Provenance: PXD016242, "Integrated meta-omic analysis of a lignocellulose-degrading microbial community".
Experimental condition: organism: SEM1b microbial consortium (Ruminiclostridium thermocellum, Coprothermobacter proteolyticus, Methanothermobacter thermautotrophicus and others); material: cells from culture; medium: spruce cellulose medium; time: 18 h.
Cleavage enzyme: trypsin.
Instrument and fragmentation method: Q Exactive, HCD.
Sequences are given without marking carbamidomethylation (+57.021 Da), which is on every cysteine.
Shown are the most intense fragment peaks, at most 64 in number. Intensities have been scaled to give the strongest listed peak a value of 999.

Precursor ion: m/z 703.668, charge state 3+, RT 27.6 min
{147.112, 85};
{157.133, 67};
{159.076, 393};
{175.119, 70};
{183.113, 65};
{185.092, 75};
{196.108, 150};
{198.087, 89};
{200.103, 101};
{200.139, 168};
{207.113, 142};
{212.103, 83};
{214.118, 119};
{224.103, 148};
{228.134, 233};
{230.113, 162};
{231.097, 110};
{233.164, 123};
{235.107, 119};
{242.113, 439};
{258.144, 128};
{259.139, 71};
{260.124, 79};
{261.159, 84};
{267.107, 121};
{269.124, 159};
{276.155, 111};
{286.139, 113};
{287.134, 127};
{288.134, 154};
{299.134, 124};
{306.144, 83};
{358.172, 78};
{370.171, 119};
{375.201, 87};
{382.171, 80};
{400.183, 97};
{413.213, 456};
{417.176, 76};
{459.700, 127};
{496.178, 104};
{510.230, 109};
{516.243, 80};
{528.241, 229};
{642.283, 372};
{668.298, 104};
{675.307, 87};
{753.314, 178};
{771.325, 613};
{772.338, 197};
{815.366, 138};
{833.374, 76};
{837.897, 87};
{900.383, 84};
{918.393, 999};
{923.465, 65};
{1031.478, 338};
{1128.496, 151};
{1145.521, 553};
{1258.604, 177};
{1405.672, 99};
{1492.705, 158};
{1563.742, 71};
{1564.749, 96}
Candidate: GTTGTQASFLNLFENDHEK 99%
Mods: none
Theoretical neutral mass: 2107.9811 Da
Intensity explained: 82%
Cleavages seen: 15 of 18
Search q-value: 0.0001
Peak labels:
{147.112, 85} "y1";
{157.133, 67} "n/a";
{159.076, 393} "b2";
{175.119, 70} "n/a";
{183.113, 65} "n/a";
{185.092, 75} "n/a";
{196.108, 150} "n/a";
{198.087, 89} "n/a";
{200.103, 101} "internal QA";
{200.139, 168} "internal LN-28";
{207.113, 142} "y3^2";
{212.103, 83} "internal TQ-18";
{214.118, 119} "n/a";
{224.103, 148} "n/a";
{228.134, 233} "internal LN";
{230.113, 162} "internal TQ";
{231.097, 110} "n/a";
{233.164, 123} "internal FL-28";
{235.107, 119} "internal SF";
{242.113, 439} "b3-18";
{258.144, 128} "y2-18";
{259.139, 71} "n/a";
{260.124, 79} "b3";
{261.159, 84} "internal FL";
{267.107, 121} "internal HE";
{269.124, 159} "internal GTQ-18";
{276.155, 111} "y2";
{286.139, 113} "n/a";
{287.134, 127} "internal GTQ";
{288.134, 154} "internal ASF-18";
{299.134, 124} "b4-18";
{306.144, 83} "internal ASF";
{358.172, 78} "internal GTQA";
{370.171, 119} "n/a";
{375.201, 87} "internal FLN";
{382.171, 80} "n/a";
{400.183, 97} "b5-18";
{413.213, 456} "y3";
{417.176, 76} "n/a";
{459.700, 127} "y7^2";
{496.178, 104} "internal ENDH";
{510.230, 109} "y4-18";
{516.243, 80} "y8^2";
{528.241, 229} "y4";
{642.283, 372} "y5";
{668.298, 104} "n/a";
{675.307, 87} "n/a";
{753.314, 178} "y6-18";
{771.325, 613} "y6";
{772.338, 197} "n/a";
{815.366, 138} "n/a";
{833.374, 76} "b9-18";
{837.897, 87} "y14-17^2";
{900.383, 84} "y7-18";
{918.393, 999} "y7";
{923.465, 65} "n/a";
{1031.478, 338} "y8";
{1128.496, 151} "y9-17";
{1145.521, 553} "y9";
{1258.604, 177} "y10";
{1405.672, 99} "y11";
{1492.705, 158} "y12";
{1563.742, 71} "y13";
{1564.749, 96} "y13+i"